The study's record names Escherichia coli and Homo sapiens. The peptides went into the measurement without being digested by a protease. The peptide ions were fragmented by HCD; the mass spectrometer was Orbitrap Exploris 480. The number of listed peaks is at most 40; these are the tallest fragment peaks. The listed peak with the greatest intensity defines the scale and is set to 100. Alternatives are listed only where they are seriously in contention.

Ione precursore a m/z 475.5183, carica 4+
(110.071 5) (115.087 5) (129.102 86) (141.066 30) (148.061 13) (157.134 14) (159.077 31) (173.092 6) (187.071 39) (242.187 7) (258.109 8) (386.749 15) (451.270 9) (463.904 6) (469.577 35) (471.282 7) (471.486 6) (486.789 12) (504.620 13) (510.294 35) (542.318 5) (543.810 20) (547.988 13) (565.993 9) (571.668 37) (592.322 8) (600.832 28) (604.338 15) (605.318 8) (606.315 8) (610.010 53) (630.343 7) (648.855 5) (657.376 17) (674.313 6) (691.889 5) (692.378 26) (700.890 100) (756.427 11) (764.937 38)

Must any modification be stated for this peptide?
No.

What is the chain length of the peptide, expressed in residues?
Its length is 17 residues.

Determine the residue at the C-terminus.
Q, that is, glutamine.

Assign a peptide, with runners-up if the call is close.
{"ADALKSINNAEKRGKRQ": "99%"}

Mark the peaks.
a2+ = 159.077, b2+ = 187.071, LK internal = 242.187, b3+ = 258.109, y6++ = 386.749, y7++ = 451.270, y8++ = 486.789, y13+++ = 510.294, y9++ = 543.810, y14+++ = 547.988, y15+++ = 571.668, y10-NH3++ = 592.322, y10++ = 600.832, y16+++ = 610.010, y11-NH3++ = 648.855, y11++ = 657.376, y12-H2O++ = 691.889, y12-NH3++ = 692.378, y12++ = 700.890, y13-NH3++ = 756.427, y13++ = 764.937

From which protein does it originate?
Small ribosomal subunit protein uS8 (RPS15A, P62244, Homo sapiens), residues 8 to 24.